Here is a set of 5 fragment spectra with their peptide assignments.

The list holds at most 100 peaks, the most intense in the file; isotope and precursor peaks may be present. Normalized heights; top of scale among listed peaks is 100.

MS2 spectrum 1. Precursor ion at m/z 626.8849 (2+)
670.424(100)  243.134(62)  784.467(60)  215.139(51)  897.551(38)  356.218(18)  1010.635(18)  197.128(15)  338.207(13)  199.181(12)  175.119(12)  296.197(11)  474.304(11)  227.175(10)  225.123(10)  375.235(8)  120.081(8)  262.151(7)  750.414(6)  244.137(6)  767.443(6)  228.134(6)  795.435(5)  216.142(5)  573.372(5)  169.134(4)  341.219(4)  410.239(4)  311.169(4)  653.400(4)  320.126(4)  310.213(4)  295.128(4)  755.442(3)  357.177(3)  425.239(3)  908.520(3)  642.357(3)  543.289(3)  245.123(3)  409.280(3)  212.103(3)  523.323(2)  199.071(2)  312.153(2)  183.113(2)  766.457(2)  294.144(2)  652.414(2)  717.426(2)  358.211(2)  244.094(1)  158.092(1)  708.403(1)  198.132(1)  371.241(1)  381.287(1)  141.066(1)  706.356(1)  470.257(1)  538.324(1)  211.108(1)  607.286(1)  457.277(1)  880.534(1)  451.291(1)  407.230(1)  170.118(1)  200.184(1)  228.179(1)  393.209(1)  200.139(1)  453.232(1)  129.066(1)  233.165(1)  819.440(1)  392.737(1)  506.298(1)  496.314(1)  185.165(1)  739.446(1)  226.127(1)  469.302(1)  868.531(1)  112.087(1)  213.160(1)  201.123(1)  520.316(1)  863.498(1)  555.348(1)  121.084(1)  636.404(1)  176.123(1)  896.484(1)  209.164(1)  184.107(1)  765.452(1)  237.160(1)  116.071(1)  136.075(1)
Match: ELLLNPVVISR (prob. 0.99)
Elemental formula: C57H101N15O16 | Theoretical neutral mass: 1251.7551 Da | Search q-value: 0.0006 | From protein: Actin-related protein 2/3 complex subunit 4 (LOC118274478, A0A2H1V4T4) | Stretches of unproven order: E1-L2
Interpreted peaks: 112.087 (immonium R-17), 158.092 (y1-17), 169.134 (int PV-28), 175.119 (y1), 176.123 (y1 isotope), 183.113 (int IS-18), 184.107 (int NP-28), 185.165 (int VI-28), 197.128 (int PV), 198.132 (int PV isotope), 199.181 (int LL-28), 200.139 (int LN-28), 200.184 (int LL-28 isotope), 201.123 (int IS), 212.103 (int NP), 213.160 (int VI), 215.139 (a2), 216.142 (a2 isotope), 225.123 (b2-18), 226.127 (b2-18 isotope), 227.175 (int LL), 228.134 (int LN), 228.179 (int LL isotope), 243.134 (b2), 244.137 (b2 isotope), 245.123 (y2-17), 262.151 (y2), 296.197 (int PVV), 311.169 (int NPV), 338.207 (b3-18), 341.219 (int LLN), 356.218 (b3), 358.211 (y3-17), 375.235 (y3), 392.737 (y7^2+), 409.280 (int PVVI), 410.239 (int NPVV), 451.291 (b4-18), 457.277 (y4-17), 469.302 (b4), 474.304 (y4), 496.314 (int PVVIS), 573.372 (y5), 652.414 (y6-18), 653.400 (y6-17), 670.424 (y6), 766.457 (y7-18), 767.443 (y7-17), 784.467 (y7), 897.551 (y8), 1010.635 (y9)

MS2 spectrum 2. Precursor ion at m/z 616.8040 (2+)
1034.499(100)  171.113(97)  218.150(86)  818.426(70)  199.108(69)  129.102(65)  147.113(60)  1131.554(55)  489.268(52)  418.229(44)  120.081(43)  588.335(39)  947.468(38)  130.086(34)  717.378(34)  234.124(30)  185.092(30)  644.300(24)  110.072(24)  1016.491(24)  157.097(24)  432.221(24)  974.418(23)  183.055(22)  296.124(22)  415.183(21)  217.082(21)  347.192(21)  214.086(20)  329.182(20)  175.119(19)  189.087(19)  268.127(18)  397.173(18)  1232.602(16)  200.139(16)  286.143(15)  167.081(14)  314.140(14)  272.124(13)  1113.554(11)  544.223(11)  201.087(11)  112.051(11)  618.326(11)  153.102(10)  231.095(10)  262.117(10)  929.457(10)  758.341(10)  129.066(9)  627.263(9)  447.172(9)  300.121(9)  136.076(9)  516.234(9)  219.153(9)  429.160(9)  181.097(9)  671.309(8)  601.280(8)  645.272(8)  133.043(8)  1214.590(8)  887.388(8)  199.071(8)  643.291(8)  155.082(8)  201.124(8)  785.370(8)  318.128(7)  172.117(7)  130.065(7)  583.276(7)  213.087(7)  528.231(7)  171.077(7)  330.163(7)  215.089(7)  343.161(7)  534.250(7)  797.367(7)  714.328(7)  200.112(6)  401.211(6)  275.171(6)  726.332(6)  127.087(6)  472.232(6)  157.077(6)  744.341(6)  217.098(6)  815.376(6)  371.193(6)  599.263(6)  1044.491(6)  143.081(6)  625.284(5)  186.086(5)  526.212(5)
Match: TPSETEVAAEAK (prob. 0.99)
Elemental formula: C51H85N13O22 | Theoretical neutral mass: 1231.5932 Da | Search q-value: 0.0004 | Stretches of unproven order: none
Interpreted peaks: 129.102 (y1-18), 130.086 (y1-17), 143.081 (int AA), 147.113 (y1), 157.097 (int PS-28), 167.081 (int PS-18), 171.113 (a2), 172.117 (a2 isotope), 181.097 (b2-18), 185.092 (int PS), 189.087 (int SE-28), 199.071 (int SE-18), 199.108 (b2), 200.112 (b2 isotope), 200.139 (y2-18), 201.087 (int AE), 201.124 (y2-17), 217.082 (int SE), 218.150 (y2), 219.153 (y2 isotope), 268.127 (b3-18), 272.124 (int AAE), 286.143 (b3), 300.121 (int SET-18), 318.128 (int SET), 329.182 (y3-18), 330.163 (y3-17), 343.161 (int AAEA), 347.192 (y3), 371.193 (int EVAA), 397.173 (b4-18), 415.183 (b4), 418.229 (y4), 447.172 (int SETE), 489.268 (y5), 516.234 (b5), 544.223 (int PSETE), 588.335 (y6), 627.263 (b6-18), 643.291 (int PSETEV), 645.272 (b6), 717.378 (y7), 726.332 (b7-18), 744.341 (b7), 797.367 (b8-18), 815.376 (b8), 818.426 (y8), 929.457 (y9-18), 947.468 (y9), 1016.491 (y10-18), 1034.499 (y10), 1131.554 (y11), 1232.602 (precursor)

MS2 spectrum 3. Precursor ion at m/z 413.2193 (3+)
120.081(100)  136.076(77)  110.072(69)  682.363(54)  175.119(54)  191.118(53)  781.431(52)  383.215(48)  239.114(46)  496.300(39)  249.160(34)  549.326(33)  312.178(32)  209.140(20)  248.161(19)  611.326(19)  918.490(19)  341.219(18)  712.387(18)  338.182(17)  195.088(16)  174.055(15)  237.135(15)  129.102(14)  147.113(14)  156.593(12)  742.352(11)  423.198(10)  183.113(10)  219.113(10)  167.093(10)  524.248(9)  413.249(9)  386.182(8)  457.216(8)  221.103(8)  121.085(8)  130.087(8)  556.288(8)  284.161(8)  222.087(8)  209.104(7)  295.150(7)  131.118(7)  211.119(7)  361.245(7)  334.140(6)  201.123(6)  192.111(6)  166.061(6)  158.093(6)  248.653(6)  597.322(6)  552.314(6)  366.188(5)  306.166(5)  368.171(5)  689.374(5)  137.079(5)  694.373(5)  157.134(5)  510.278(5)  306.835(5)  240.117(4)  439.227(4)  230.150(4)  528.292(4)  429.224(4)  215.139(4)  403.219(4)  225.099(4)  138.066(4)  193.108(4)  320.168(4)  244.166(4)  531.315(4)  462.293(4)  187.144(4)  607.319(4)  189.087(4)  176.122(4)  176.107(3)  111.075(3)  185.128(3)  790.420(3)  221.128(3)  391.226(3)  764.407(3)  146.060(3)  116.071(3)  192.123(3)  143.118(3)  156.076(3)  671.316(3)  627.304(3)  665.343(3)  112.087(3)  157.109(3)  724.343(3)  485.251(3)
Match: AFTHVADLAHR (prob. 0.99)
Elemental formula: C55H84N18O15 | Theoretical neutral mass: 1236.6364 Da | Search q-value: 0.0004 | Stretches of unproven order: A1-F2
Interpreted peaks: 110.072 (immonium H), 111.075 (immonium H isotope), 112.087 (immonium R-17), 120.081 (immonium F), 121.085 (immonium F isotope), 156.593 (y2^2+), 157.109 (y1-18), 157.134 (int LA-28), 158.093 (y1-17), 175.119 (y1), 176.122 (y1 isotope), 185.128 (int LA), 191.118 (a2), 192.111 (y3^2+), 192.123 (a2 isotope), 209.104 (int AH), 209.140 (int HV-28), 211.119 (int TH-28), 219.113 (b2), 221.103 (int TH-18), 237.135 (int HV), 239.114 (int TH), 240.117 (int TH isotope), 248.653 (y4^2+), 295.150 (y2-17), 306.166 (y5^2+), 306.835 (y8^3+), 312.178 (y2), 338.182 (int THV), 366.188 (y3-17), 368.171 (int FTH-18), 383.215 (y3), 386.182 (int FTH), 423.198 (int HVAD), 429.224 (a4), 457.216 (b4), 485.251 (int FTHV), 496.300 (y4), 510.278 (y9^2+), 528.292 (a5), 556.288 (b5), 611.326 (y5), 665.343 (y6-17), 682.363 (y6), 724.343 (b7-18), 742.352 (b7), 764.407 (y7-17), 781.431 (y7), 918.490 (y8)

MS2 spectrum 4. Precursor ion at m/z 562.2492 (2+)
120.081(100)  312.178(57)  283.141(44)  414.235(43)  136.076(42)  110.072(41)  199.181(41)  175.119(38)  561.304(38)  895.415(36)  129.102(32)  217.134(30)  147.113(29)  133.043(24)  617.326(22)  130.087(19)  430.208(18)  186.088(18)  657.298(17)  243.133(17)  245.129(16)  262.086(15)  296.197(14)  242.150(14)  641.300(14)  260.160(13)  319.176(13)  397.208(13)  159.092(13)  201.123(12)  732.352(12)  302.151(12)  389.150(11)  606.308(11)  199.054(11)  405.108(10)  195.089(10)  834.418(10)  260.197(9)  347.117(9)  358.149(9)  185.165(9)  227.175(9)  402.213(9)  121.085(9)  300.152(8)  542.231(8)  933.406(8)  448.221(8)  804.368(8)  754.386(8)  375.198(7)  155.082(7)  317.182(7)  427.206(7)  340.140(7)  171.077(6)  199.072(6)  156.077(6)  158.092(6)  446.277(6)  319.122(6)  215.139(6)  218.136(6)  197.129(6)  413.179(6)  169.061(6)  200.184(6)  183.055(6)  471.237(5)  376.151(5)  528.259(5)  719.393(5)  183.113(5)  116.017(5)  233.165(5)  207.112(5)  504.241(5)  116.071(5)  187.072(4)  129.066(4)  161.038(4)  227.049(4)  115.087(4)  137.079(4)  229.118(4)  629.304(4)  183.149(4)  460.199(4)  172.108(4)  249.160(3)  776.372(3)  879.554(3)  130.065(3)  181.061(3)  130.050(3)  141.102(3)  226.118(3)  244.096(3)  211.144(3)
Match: C[+57.0215]EDIC[+57.0215]WIK (prob. 0.90)
Elemental formula: C48H74N12O15S2 | Theoretical neutral mass: 1122.4838 Da | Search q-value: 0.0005 | Stretches of unproven order: C1-E2
Interpreted peaks: 129.102 (y1-18), 130.087 (y1-17), 133.043 (a1), 147.113 (y1), 159.092 (immonium W), 260.197 (y2), 262.086 (a2), 405.108 (b3), 446.277 (y3), 606.308 (y4), 719.393 (y5), 834.418 (y6)

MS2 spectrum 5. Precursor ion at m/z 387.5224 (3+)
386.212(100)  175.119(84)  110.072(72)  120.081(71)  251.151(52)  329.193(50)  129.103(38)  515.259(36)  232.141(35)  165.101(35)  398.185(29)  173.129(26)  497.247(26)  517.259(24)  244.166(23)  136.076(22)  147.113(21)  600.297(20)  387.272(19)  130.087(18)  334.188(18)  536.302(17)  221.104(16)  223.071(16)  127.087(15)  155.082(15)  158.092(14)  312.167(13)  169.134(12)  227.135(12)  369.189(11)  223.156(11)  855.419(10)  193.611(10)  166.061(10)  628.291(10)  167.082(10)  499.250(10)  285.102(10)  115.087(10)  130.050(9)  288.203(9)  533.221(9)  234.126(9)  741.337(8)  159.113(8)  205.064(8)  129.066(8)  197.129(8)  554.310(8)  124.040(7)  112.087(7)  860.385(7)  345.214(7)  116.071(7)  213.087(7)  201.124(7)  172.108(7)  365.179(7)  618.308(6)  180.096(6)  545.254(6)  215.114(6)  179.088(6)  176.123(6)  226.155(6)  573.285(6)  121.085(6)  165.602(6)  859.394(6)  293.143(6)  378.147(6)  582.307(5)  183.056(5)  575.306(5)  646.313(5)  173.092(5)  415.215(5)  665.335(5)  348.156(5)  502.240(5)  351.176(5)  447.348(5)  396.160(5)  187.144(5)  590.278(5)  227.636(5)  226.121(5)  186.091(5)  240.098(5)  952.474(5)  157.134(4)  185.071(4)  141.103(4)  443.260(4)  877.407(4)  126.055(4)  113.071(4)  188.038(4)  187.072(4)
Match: LHM[+15.9949]FTEGPGR (prob. 0.99)
Elemental formula: C50H77N15O15S | Theoretical neutral mass: 1159.5444 Da | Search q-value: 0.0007 | Stretches of unproven order: L1-H2
Interpreted peaks: 110.072 (immonium H), 112.087 (immonium R-17), 120.081 (immonium F), 121.085 (immonium F isotope), 127.087 (int GP-28), 155.082 (int GP), 158.092 (y1-17), 165.101 (y3^2+), 165.602 (y3^2+ isotope), 175.119 (y1), 176.123 (y1 isotope), 187.072 (int EG), 193.611 (y4^2+), 215.114 (y2-17), 223.156 (a2), 232.141 (y2), 251.151 (b2), 285.102 (int HM[+15.9949]), 312.167 (y3-17), 329.193 (y3), 334.188 (b3-64), 369.189 (y4-17), 378.147 (int M[+15.9949]FT-18), 396.160 (int M[+15.9949]FT), 398.185 (b3), 497.247 (y5-18), 515.259 (y5), 517.259 (a4), 533.221 (int HM[+15.9949]FT), 545.254 (b4), 582.307 (b5-64), 628.291 (b5-18)

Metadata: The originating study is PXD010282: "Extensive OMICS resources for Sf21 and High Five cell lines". Species in the dataset: Spodoptera frugiperda and Trichoplusia ni. The proteins underwent trypsin digestion. Multiply charged fragments may be listed at their singly charged m/z, since the data were charge-deconvoluted.